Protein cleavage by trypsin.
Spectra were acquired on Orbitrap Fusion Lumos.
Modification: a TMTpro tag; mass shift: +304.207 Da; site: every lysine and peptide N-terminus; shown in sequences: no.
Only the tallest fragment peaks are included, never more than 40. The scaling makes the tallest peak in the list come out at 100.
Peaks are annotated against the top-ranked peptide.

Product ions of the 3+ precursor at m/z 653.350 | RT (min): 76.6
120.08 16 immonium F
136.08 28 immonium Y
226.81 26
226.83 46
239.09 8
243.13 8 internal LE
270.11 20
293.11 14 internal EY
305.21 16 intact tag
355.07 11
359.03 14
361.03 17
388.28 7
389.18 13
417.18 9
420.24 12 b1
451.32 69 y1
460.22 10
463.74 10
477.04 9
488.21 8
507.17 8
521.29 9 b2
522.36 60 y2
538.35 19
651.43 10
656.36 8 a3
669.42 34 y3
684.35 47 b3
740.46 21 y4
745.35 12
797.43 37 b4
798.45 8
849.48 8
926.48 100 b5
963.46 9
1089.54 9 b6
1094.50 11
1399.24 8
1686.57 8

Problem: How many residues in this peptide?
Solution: 11 amino acid residues.

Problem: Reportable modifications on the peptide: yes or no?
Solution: The answer is no.

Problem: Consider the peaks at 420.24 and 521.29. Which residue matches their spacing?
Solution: For a gap of 101.05, the match is threonine (T), with residue mass 101.05.

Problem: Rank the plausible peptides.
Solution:
1. DTYLEYEAFAK, confident, 99%